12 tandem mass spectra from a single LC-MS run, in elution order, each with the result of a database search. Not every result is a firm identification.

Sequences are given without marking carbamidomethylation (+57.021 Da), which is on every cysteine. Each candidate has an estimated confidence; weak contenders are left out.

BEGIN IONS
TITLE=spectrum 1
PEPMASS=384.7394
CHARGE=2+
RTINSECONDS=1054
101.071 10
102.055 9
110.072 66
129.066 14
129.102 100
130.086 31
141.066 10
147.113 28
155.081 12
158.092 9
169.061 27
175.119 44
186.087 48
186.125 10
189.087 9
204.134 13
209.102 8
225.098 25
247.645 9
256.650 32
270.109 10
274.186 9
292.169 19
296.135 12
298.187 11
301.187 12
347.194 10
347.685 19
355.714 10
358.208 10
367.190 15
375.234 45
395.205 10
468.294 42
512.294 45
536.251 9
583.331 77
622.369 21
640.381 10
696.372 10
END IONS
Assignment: KKPNPGK
Probability: 95%
Elemental formula: C34H61N11O9; From protein: E3 ubiquitin-protein ligase TTC3 (Ttc3, O88196); Location: 1878-1884
Peak identities: 129.102: y1-H2O; 130.086: y1-NH3; 147.113: y1; 186.125: y2-H2O; 204.134: y2; 301.187: y3; 468.294: b4; 622.369: b6; 640.381: y6

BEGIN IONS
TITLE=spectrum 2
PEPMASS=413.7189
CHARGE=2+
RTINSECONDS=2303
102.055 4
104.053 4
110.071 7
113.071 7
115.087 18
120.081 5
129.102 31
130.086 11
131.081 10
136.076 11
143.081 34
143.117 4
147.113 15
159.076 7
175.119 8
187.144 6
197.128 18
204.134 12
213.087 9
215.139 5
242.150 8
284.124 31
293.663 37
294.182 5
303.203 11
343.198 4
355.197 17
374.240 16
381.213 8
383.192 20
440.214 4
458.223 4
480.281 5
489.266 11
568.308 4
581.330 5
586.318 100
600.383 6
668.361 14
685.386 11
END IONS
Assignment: GTSTVSFK
Probability: 99%
Elemental formula: C36H59N9O13
Peak identities: 120.081: immonium F; 129.102: y1-H2O; 130.086: y1-NH3; 131.081: a2; 147.113: y1; 159.076: b2; 294.182: y2; 381.213: y3; 480.281: y4; 581.330: y5; 668.361: y6
Likely co-fragmented peptide: AAVPDAVGK [z=2] - 143.081: b2; 204.134: y2; 242.150: b3; 303.203: y3; 374.240: y4; 489.266: y5; 586.318: y6; 685.386: y7

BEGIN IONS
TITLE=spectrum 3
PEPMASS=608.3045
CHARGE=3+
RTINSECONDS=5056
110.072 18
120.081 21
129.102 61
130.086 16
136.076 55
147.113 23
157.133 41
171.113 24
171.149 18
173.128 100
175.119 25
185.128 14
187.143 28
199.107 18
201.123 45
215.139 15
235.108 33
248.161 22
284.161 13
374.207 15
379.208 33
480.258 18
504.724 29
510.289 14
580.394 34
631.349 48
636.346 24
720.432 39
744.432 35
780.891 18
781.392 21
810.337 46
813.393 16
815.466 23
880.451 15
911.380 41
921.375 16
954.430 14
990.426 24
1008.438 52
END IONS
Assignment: KM[Oxidation]ILEIAPTSDNDFGR
Probability: 90%
Elemental formula: C78H127N21O27S; From protein: Neural cell adhesion molecule 2 (Ncam2, O35136); Location: 457-472
Peak identities: 120.081: immonium F; 175.119: y1; 374.207: internal-M[Oxidation]IL; 379.208: y3; 504.724: y9++; 631.349: b5; 744.432: b6; 810.337: y7; 815.466: b7; 911.380: y8; 990.426: y9-H2O; 1008.438: y9

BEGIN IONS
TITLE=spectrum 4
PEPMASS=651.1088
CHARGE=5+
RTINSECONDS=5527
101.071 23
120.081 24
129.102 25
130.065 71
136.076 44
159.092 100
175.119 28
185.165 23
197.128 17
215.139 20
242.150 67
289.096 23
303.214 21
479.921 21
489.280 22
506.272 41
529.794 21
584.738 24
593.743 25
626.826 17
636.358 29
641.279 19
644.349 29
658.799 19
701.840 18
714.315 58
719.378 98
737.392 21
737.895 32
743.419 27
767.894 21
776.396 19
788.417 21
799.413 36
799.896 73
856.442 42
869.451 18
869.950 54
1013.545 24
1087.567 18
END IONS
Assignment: CQVKDHEDSSLQWSNPAQQTLYFGEKR
Probability: 90%
Elemental formula: C140H211N41O47S; From protein: Cell adhesion molecule 3 (Cadm3, Q99N28); Location: 48-74
Peak identities: 101.071: immonium Q; 120.081: immonium F; 136.076: immonium Y; 159.092: immonium W; 175.119: y1; 197.128: internal-TL-H2O; 215.139: internal-TL; 242.150: internal-LQ; 289.096: b2; 303.214: y2; 479.921: y12+++; 489.280: y4; 584.738: b10-H2O++; 593.743: b10++; 626.826: y10-NH3++; 641.279: b11-H2O++; 714.315: b12++; 719.378: y12++; 767.894: y13-NH3++; 776.396: y13++; 799.413: y6; 1013.545: y8

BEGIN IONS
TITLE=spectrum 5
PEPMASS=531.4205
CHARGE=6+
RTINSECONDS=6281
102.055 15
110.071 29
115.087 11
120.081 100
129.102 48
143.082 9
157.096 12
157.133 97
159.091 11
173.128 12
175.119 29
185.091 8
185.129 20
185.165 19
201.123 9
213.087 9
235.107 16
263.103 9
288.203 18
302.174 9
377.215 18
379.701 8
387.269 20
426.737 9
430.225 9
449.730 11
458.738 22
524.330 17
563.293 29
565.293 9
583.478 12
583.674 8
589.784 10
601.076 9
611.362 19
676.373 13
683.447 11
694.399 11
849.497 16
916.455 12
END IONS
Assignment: AISPDKDNFHFEVKDDFDFGTM[Oxidation]SHVIR
Probability: 90%
Elemental formula: C142H207N37O45S; From protein: NAD(P) transhydrogenase, mitochondrial (Nnt, Q61941); Location: 398-424
Peak identities: 102.055: immonium E; 110.071: immonium H; 120.081: immonium F; 157.096: internal-SP-CO; 157.133: a2; 173.128: internal-IS-CO; 175.119: y1; 185.091: internal-SP; 185.129: b2; 201.123: internal-IS; 213.087: internal-PD; 235.107: internal-DF-CO; 263.103: internal-DF; 288.203: y2; 379.701: y6++; 387.269: y3; 426.737: y8-CH4SO++; 430.225: y7++; 449.730: y8-H2O++; 458.738: y8++; 524.330: y4; 589.784: y10++; 611.362: y5; 694.399: y6-CH4SO; 916.455: y8

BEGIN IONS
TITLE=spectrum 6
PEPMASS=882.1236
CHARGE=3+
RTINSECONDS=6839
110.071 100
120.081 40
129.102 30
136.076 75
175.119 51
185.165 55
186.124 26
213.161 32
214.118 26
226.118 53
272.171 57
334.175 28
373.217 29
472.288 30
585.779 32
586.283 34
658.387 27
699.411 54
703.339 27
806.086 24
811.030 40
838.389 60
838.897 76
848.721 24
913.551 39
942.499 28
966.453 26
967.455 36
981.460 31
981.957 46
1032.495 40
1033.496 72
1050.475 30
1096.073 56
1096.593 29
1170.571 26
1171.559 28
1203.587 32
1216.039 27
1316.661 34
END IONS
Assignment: LDPQTNSSQIKDEFQTLNIVTPR
Probability: 90%
Elemental formula: C114H186N32O40; From protein: Receptor-type tyrosine-protein phosphatase T (Ptprt, Q99M80); Location: 1179-1201
Peak identities: 120.081: immonium F; 175.119: y1; 272.171: y2; 373.217: y3; 472.288: y4; 699.411: y6; 806.086: y21+++; 913.551: y8; 1096.073: y19++

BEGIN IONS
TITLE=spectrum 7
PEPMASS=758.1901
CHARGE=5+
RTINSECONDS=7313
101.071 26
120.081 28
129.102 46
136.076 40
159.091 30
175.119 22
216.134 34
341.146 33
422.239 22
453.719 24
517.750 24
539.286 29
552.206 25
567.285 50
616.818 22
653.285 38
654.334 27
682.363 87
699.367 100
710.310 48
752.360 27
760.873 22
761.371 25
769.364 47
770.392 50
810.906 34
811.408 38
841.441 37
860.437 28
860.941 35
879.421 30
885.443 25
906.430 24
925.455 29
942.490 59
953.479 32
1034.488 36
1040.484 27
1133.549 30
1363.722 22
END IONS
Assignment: HSEEGLGPVQVVAEIPDQPEALQPGPGITAAPVDSGPK
Probability: 90%
Elemental formula: C166H264N44O57; From protein: Proline-rich transmembrane protein 2 (Prrt2, E9PUL5); Location: 27-64
Peak identities: 101.071: immonium Q; 129.102: y1-H2O; 341.146: internal-PDQ; 422.239: internal-PGPGI; 453.719: b9++; 517.750: b10++; 539.286: internal-PEALQ; 567.285: b11++; 616.818: b12++; 653.285: b6; 682.363: y15++; 699.367: y7; 710.310: b7; 841.441: y9; 906.430: b9; 925.455: y10-NH3; 942.490: y10; 1034.488: b10; 1133.549: b11; 1363.722: y15

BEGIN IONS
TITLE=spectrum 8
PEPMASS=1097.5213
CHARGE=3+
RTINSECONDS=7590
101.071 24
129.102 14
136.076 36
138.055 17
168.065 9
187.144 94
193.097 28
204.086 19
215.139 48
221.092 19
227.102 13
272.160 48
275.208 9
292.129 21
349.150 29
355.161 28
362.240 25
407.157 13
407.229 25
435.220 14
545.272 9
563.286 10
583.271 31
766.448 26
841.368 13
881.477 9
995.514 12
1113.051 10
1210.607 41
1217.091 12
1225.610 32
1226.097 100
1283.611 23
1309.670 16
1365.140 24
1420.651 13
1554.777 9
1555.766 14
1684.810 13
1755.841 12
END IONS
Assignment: TLGYQYDPEQLDLAENMVSQNDGSFISKK
Probability: 90%
Elemental formula: C143H220N36O51S; From protein: Nectin-1 (Nectin1, Q9JKF6); Location: 483-511
Peak identities: 101.071: immonium Q; 129.102: y1-H2O; 136.076: immonium Y; 187.144: a2; 193.097: internal-GY-CO; 215.139: b2; 221.092: internal-GY; 227.102: internal-PE; 272.160: b3; 275.208: y2; 292.129: internal-YQ; 349.150: internal-GYQ; 355.161: internal-PEQ; 362.240: y3; 407.157: internal-QYD; 407.229: a4; 435.220: b4; 545.272: b5-H2O; 563.286: b5; 583.271: internal-PEQLD; 766.448: y7; 841.368: b7; 881.477: y8; 995.514: y9; 1210.607: y11; 1217.091: y22-NH3++; 1225.610: y22++; 1309.670: y12; 1554.777: y14

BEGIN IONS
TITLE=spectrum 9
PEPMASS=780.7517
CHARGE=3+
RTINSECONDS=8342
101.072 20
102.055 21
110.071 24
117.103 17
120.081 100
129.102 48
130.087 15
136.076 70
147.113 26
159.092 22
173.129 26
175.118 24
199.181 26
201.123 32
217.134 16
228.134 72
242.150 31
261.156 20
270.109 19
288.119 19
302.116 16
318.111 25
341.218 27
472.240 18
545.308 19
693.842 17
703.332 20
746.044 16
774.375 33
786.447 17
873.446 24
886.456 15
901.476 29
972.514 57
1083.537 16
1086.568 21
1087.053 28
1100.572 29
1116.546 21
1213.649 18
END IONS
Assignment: ASELAVSEVAGLLQADLQNGLNK
Probability: 99%
Elemental formula: C100H170N28O36; From protein: Calcium-transporting ATPase type 2C member 1 (Atp2c1, Q80XR2); Location: 26-48
Peak identities: 101.072: immonium Q; 102.055: immonium E; 129.102: y1-H2O; 130.087: y1-NH3; 147.113: y1; 228.134: internal-VAG; 242.150: internal-AGL; 261.156: y2; 270.109: b3-H2O; 288.119: b3; 341.218: internal-VAGL; 472.240: b5; 545.308: y5; 786.447: y7; 886.456: b9; 901.476: y8; 972.514: y9; 1083.537: y10-NH3; 1100.572: y10; 1213.649: y11

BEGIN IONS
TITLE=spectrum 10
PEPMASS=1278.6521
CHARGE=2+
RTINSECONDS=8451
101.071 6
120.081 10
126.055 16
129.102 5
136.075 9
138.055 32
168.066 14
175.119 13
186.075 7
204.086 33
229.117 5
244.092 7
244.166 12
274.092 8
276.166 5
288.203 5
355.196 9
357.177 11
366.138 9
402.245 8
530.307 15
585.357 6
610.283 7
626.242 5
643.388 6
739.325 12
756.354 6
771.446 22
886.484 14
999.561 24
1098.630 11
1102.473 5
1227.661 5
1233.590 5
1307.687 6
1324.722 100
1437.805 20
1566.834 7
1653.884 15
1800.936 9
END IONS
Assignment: LDLGNNEFSELPEVLDQIQNLR
Probability: 99%
Elemental formula: C111H178N30O39; From protein: Leucine-rich repeat-containing protein 7 (Lrrc7, Q80TE7); Location: 189-210
Peak identities: 101.071: immonium Q; 120.081: immonium F; 175.119: y1; 229.117: b2; 244.092: internal-NE; 288.203: y2; 357.177: internal-LDQ; 402.245: y3; 530.307: y4; 610.283: b6-NH3; 643.388: y5; 739.325: b7-NH3; 756.354: b7; 771.446: y6; 886.484: y7; 999.561: y8; 1098.630: y9; 1102.473: b10-NH3; 1227.661: y10; 1307.687: y11-NH3; 1324.722: y11; 1437.805: y12; 1566.834: y13; 1653.884: y14; 1800.936: y15

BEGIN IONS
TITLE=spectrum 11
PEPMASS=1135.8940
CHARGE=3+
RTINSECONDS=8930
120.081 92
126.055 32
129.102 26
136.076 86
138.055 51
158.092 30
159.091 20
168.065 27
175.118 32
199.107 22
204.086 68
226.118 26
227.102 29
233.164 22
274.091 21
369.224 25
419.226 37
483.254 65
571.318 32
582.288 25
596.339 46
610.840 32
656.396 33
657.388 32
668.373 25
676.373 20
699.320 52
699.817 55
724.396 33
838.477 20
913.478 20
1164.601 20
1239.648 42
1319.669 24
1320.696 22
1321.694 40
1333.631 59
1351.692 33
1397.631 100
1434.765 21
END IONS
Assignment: NAPSLLIHFINMFLFSYPESGNAM[Oxidation]LYSGQK
Probability: 60%
Peak identities: 120.081: immonium F; 129.102: y1-H2O; 136.076: immonium Y; 158.092: a2; 419.226: y4; 483.254: b5; 582.288: y5; 596.339: b6; 610.840: b11++; 699.320: y13++; 699.817: y13++ 13C; 1333.631: y13-CH4SO; 1397.631: y13

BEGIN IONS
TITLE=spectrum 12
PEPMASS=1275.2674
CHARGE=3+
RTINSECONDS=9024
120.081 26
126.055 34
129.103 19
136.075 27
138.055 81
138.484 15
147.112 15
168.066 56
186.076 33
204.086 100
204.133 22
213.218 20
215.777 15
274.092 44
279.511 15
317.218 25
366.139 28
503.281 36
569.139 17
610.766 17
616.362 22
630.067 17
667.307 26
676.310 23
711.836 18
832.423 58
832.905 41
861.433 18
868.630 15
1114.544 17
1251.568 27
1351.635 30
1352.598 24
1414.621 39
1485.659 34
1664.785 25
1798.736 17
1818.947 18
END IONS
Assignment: [Acetyl]-GELFRSEEM[Oxidation]TLAQLFLQSEAAYCCVSELGELGK
Probability: 90%
Elemental formula: C165H259N41O57S3; From protein: V-type proton ATPase 116 kDa subunit a 1 (Atp6v0a1, Q9Z1G4); Location: 2-34
Peak identities: 120.081: immonium F; 129.103: y1-H2O; 136.075: immonium Y; 147.112: y1; 204.133: y2; 317.218: y3; 503.281: y5; 610.766: b10-H2O++; 616.362: y6; 667.307: b11-H2O++; 676.310: b11++; 711.836: b12++; 1251.568: y11; 1351.635: b11; 1414.621: y12; 1485.659: y13

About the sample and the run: The material is from Mus musculus. Recorded for this sample: genotype: wild type; material: forebrain; extract: integral membrane fraction (carbonate-extracted); time: adult. Enzyme: trypsin.